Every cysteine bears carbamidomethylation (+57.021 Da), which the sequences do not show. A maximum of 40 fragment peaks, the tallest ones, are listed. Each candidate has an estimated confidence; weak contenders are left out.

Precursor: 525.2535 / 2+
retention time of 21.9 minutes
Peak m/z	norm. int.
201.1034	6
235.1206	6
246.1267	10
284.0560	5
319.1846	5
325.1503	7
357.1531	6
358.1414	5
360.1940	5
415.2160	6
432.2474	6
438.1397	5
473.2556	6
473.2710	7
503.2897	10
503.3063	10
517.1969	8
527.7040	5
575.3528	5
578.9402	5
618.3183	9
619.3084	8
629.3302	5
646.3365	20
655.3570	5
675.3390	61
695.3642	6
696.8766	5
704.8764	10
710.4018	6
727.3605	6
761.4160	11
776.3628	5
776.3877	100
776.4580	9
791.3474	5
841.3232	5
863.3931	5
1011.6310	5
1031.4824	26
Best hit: CLTGDALGSR [very likely, 85%] / anything else [long shot, 15%]
Error: -4.5 ppm; Share of listed intensity explained: 44%; Cleavages seen: 4 of 9; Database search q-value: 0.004; Source protein: Multifunctional fusion protein (ribA, A0A0H3C6U2); Termini: one end was not made by the enzyme; Residues whose order the peaks leave open: C1-L2, A6-R10
Assigned peaks:
- y8, 776.3877
- y7, 675.3390
- y5, 503.2897
- a2, 246.1267
- y6, 618.3183
- b3-18, 357.1531

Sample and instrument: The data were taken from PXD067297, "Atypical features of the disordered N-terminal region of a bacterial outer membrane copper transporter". The specimen is from Caulobacter vibrioides NA1000. The sample: strain: NA1000; medium: PYE. Proteolytic enzyme: trypsin. Source instrument: timsTOF Pro.